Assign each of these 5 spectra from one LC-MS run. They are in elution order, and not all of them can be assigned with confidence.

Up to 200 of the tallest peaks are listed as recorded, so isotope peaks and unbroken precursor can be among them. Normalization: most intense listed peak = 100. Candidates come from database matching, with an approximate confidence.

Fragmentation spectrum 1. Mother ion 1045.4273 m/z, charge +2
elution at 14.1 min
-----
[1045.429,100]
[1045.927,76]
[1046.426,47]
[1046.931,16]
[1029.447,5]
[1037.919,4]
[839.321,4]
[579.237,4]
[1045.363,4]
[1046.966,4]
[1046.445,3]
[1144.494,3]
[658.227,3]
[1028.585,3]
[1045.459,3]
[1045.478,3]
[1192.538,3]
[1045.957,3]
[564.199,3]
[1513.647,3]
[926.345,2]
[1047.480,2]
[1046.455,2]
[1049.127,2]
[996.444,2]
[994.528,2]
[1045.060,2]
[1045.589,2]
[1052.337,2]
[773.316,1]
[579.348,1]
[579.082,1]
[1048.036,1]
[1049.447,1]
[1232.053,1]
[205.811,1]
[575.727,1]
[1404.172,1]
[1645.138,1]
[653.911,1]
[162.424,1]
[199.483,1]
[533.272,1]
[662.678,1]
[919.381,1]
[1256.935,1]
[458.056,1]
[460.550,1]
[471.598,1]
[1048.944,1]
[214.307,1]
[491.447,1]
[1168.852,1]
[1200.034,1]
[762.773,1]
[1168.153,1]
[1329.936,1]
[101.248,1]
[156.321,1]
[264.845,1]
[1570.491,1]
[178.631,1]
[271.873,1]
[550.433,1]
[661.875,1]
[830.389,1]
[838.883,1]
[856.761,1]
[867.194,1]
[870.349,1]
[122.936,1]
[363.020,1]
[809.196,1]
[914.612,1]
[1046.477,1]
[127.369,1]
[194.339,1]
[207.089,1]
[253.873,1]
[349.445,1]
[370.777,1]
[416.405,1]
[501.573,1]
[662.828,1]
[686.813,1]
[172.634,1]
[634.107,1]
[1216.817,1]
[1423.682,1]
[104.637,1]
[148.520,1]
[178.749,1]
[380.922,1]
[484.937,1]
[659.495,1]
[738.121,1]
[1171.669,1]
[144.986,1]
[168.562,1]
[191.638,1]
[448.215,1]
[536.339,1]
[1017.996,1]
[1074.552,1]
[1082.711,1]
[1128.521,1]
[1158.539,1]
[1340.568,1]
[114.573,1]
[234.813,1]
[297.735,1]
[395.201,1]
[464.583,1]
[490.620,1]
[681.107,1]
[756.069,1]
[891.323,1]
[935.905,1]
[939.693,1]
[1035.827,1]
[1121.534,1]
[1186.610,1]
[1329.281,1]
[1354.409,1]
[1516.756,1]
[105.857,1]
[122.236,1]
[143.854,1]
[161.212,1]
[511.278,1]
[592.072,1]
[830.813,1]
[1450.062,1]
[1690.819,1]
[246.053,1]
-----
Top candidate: RSPS(ph)APAATSSASSSTSSY(ph)K (35%) / RS(ph)PSAPAATSSASSSTSSY(ph)K (25%) / something unlisted (40%)
Same sequence; the site is what is uncertain.
Peak labels (first sequence): 564.20 = y4, 579.24 = b5, 839.32 = y7, 926.35 = y8, 996.44 = precursor-H3PO4++, 1045.43 = precursor++

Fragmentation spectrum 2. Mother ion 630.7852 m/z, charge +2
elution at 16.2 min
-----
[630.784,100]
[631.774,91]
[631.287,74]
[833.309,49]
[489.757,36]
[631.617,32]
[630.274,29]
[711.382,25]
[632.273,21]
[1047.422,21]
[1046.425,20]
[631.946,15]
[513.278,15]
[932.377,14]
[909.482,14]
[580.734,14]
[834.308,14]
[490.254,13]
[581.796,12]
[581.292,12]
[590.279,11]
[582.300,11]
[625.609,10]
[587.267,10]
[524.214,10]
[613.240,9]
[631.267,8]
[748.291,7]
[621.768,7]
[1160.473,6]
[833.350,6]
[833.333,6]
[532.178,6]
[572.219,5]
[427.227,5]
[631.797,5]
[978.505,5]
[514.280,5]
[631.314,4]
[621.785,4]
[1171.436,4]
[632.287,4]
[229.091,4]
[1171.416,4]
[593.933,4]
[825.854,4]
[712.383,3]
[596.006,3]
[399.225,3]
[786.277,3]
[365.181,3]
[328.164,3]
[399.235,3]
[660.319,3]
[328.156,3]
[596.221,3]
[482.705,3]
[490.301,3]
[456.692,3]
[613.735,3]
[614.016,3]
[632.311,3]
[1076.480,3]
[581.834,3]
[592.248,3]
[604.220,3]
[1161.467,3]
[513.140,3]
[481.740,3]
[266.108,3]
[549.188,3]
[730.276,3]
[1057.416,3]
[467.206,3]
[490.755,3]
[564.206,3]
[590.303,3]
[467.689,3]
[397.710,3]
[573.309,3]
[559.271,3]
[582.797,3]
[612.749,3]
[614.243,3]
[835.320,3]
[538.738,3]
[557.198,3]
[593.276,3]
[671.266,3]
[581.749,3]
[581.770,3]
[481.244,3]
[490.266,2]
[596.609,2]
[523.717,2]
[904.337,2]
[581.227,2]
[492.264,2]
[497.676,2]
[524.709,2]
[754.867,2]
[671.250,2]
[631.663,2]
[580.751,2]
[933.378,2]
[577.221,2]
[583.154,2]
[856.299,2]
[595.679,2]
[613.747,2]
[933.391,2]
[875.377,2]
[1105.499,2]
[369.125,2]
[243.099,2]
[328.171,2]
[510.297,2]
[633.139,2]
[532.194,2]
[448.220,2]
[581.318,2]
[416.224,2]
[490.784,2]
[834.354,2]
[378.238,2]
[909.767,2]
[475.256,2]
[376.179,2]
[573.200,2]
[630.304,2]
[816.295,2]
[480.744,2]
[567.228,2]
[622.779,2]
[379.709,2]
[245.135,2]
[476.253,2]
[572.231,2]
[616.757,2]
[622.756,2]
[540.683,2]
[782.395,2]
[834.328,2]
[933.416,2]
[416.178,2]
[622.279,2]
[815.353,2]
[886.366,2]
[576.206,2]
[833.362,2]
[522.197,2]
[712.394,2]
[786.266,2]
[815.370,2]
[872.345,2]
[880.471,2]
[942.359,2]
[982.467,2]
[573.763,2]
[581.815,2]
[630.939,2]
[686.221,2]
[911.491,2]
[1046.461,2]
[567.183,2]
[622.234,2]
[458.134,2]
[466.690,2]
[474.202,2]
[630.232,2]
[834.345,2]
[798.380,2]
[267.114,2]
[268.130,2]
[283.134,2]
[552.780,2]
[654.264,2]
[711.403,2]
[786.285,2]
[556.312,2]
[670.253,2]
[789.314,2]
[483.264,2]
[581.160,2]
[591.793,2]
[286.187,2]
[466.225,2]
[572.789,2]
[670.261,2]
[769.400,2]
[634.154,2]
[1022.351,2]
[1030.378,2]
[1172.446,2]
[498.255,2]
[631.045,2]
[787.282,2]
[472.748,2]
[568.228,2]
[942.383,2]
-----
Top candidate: SPS(ph)PTPTPGPSR (95%) / SPSPT(ph)PTPGPSR (5%)
Same sequence; the site is what is uncertain.
PTMs: phosphorylation on S3
Error: +0.9 ppm
Intensity explained: 25%
Source protein: Histone H3-like centromeric protein A (CENPA, P49450)
Peak labels (first sequence): 397.71 = y8-H2O++, 416.22 = y4, 489.76 = y10-H3PO4++, 490.25 = y10-H3PO4++ 13C, 490.76 = y10-H3PO4++ 13C2, 513.28 = y5, 514.28 = y5 13C, 532.18 = b5-H2O, 538.74 = y10++, 581.80 = precursor-H3PO4++, 582.30 = precursor-H3PO4++ 13C, 582.80 = precursor-H3PO4++ 13C2, 587.27 = y11++, 621.79 = precursor-H2O++, 622.28 = precursor-NH3++, 622.78 = precursor-NH3++ 13C, 630.78 = precursor++, 711.38 = y7, 712.38 = y7 13C, 730.28 = b7-H2O, 748.29 = b7, 909.48 = y9, 978.51 = y10-H3PO4, 1076.48 = y10

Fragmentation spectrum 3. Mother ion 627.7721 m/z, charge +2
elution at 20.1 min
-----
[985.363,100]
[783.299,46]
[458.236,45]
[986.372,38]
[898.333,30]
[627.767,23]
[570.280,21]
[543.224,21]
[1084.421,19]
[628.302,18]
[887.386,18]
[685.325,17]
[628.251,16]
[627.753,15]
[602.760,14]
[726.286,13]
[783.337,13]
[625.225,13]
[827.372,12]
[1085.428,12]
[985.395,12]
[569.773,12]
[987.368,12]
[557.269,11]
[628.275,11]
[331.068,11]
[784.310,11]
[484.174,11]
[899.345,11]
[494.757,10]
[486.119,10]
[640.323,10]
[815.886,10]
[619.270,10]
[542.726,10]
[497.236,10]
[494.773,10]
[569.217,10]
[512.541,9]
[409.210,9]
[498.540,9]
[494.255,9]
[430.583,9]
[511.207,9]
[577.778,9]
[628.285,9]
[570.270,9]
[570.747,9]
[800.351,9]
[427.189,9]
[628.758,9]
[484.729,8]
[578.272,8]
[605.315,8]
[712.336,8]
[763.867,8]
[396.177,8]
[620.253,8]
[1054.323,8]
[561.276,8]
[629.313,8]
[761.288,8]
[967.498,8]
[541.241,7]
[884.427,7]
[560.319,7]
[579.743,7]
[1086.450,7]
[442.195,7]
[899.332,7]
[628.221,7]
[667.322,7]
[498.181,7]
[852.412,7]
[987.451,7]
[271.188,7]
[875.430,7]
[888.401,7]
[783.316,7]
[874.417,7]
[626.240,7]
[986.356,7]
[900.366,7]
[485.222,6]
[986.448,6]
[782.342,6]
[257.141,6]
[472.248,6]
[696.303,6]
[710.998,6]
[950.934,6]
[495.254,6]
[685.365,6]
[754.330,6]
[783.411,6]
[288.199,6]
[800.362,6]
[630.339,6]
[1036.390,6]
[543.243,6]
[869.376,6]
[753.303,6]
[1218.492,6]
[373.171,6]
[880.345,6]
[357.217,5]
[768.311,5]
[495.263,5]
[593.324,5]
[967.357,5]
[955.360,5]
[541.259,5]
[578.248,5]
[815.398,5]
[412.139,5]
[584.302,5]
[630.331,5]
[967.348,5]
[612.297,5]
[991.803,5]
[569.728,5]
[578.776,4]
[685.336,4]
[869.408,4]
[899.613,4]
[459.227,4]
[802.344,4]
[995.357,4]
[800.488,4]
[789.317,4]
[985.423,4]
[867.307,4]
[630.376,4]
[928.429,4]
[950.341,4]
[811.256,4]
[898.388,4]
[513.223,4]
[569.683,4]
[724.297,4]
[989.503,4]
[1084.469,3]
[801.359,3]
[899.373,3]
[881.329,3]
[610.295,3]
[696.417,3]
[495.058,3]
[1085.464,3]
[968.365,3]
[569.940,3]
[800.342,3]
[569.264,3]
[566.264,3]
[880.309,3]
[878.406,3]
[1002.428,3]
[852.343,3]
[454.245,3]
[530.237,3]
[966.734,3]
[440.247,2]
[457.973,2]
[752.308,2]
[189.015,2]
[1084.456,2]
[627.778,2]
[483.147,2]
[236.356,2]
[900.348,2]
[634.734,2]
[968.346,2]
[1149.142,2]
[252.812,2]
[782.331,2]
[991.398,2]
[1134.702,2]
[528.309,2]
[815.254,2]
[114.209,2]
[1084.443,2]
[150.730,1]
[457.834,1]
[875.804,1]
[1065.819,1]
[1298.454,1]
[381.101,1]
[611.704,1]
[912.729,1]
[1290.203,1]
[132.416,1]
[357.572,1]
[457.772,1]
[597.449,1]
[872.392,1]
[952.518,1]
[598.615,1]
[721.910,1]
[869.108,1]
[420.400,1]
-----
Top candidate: GLVSDGTS(ph)PGER (98%)
PTMs: phosphorylation on S8
Error: +0.6 ppm
Intensity explained: 27%
Source protein: SH2B adapter protein 1 (SH2B1, Q9NRF2)
Peak labels: 357.22 = b4, 458.24 = y4, 472.25 = b5, 484.17 = y9-H2O++, 542.73 = y10++, 612.30 = b7-H2O, 619.27 = precursor-NH3++, 625.23 = y5, 685.33 = y7-H3PO4, 726.29 = y6, 783.30 = y7, 800.35 = y8-H3PO4, 801.36 = y8-H3PO4 13C, 880.31 = y8-H2O, 887.39 = y9-H3PO4, 898.33 = y8, 899.33 = y8 13C, 967.35 = y9-H2O, 968.35 = y9-H2O 13C, 985.36 = y9, 986.45 = y10-H3PO4, 987.45 = y10-H3PO4 13C, 1084.42 = y10

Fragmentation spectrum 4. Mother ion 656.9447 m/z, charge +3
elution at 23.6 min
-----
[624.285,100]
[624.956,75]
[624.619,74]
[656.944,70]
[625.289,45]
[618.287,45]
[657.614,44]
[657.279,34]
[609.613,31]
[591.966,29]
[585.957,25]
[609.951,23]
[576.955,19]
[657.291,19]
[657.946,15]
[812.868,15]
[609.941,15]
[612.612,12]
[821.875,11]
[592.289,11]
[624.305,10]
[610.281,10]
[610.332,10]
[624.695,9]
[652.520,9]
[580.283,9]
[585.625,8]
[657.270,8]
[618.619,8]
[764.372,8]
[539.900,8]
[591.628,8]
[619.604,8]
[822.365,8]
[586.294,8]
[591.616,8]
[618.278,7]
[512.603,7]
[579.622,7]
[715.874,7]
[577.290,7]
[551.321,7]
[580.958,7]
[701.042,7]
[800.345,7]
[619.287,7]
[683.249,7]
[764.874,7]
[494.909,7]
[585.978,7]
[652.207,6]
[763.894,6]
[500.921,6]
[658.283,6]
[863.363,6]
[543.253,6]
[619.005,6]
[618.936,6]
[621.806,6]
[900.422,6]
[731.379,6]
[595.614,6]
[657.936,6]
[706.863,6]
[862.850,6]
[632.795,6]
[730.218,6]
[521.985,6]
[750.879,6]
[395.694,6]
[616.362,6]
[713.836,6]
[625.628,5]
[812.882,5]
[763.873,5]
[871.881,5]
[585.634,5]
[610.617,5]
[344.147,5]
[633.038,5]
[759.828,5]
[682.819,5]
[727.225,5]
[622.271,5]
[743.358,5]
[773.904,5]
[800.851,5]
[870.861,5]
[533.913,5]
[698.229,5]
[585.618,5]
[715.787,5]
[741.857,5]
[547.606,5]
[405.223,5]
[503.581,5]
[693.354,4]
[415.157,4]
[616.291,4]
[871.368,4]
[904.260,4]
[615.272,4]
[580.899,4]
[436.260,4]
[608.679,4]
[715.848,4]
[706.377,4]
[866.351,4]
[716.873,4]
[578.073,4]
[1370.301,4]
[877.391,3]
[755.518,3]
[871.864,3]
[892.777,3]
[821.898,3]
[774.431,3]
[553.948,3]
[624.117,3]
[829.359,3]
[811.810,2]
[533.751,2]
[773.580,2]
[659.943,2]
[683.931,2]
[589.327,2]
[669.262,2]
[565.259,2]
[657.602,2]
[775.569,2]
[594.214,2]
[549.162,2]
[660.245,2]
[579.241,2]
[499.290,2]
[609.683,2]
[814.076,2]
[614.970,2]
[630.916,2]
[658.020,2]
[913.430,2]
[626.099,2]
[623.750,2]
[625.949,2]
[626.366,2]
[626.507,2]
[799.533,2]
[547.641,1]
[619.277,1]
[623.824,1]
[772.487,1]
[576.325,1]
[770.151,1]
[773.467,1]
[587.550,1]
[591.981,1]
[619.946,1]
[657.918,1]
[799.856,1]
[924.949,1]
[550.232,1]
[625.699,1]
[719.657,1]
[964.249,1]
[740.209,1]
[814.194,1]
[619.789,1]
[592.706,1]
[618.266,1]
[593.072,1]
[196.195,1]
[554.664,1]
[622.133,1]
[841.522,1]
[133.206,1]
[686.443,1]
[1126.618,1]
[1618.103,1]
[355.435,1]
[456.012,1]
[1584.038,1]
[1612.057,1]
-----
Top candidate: DLDTS(ph)DRKEDVLSTS(ph)K (40%) / DLDTS(ph)DRKEDVLST(ph)SK (25%) / DLDTS(ph)DRKEDVLS(ph)TSK (20%)
Same sequence; the site is what is uncertain.
Source protein: RecQ-like DNA helicase BLM (BLM, P54132)
Peak labels (first sequence): 344.15 = b3, 415.16 = y3, 615.27 = y5, 616.36 = y6-H3PO4, 621.81 = y10++, 624.29 = precursor-H3PO4+++, 624.62 = precursor-H3PO4+++ 13C, 624.96 = precursor-H3PO4+++ 13C2, 625.29 = precursor-H3PO4+++ 13C3, 656.94 = precursor+++, 657.28 = precursor+++ 13C, 657.61 = precursor+++ 13C2, 657.95 = precursor+++ 13C3, 669.26 = b11-NH3++, 713.84 = y12-H3PO4++, 727.23 = b6, 731.38 = y7-H3PO4, 821.88 = y14-H3PO4++, 829.36 = y7, 870.86 = y14++, 871.37 = y14++ 13C, 871.86 = y14++ 13C2, 913.43 = b8-H3PO4

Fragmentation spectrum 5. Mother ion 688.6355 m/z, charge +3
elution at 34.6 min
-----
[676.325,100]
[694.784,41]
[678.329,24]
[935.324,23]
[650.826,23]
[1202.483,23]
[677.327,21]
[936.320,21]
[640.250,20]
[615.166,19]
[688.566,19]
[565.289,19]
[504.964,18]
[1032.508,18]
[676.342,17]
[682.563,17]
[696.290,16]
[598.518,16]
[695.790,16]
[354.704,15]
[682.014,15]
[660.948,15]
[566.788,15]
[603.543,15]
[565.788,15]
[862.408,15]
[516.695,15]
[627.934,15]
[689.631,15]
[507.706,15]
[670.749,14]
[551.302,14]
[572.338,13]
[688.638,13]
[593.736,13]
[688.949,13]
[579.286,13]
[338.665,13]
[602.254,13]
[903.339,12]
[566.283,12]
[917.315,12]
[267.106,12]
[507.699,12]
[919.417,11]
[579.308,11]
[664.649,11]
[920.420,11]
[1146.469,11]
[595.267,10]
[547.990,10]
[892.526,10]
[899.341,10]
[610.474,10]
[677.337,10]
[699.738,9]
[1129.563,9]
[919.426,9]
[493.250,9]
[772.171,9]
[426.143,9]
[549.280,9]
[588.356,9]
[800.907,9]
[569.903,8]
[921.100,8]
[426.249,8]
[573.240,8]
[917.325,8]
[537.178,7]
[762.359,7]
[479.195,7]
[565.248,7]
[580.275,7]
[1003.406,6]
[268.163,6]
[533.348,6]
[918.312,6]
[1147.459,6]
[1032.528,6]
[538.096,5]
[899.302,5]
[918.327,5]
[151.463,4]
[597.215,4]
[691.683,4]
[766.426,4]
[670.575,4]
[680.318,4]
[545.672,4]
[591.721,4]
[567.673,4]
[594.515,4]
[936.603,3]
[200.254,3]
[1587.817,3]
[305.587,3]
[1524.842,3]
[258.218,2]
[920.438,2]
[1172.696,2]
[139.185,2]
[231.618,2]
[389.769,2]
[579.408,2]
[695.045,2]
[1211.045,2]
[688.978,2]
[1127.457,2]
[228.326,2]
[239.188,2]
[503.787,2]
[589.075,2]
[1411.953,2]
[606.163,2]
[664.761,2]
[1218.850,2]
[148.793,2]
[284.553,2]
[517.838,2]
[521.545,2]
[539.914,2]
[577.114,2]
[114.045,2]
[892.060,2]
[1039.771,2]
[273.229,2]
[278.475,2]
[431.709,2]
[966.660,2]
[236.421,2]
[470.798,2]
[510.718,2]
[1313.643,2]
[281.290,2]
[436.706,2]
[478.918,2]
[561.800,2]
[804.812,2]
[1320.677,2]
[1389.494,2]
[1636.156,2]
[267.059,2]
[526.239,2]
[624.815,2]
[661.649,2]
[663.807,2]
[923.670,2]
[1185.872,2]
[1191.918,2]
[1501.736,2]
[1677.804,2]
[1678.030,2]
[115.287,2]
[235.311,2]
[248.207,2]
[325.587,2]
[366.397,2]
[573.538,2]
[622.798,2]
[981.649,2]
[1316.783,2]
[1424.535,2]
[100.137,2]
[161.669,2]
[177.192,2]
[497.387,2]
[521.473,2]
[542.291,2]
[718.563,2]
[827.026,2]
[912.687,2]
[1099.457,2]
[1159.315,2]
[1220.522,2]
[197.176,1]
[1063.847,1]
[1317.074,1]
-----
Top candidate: EHSPY(ph)GPSPLGWPSSETR (90%)
PTMs: phosphorylation on Y5
Error: +2.9 ppm
Intensity explained: 29%
Source protein: Melanoma inhibitory activity protein 2 (MIA2, Q96PC5)
Peak labels: 267.11 = b2, 268.16 = int(PLG), 338.67 = y6++, 431.71 = y7++, 516.70 = b9++, 565.29 = y10++, 565.79 = y10++ 13C, 573.24 = b10++, 676.33 = y6, 677.33 = y6 13C, 694.78 = b12++, 862.41 = y7, 917.32 = b8-H2O, 918.31 = b8-H2O 13C, 919.43 = y8, 935.32 = b8, 936.32 = b8 13C, 1032.51 = y9, 1127.46 = b10-H2O, 1129.56 = y10, 1202.48 = b11, 1313.64 = y12

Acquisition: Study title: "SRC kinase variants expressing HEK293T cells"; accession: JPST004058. The sample comes from Homo sapiens. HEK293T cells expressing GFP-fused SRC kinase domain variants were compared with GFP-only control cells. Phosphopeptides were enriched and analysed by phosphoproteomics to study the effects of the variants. Recorded for this sample: strain: HEK293T; material: cell lysate; extract: TiO2 phosphopeptide enrichment. Digested with trypsin.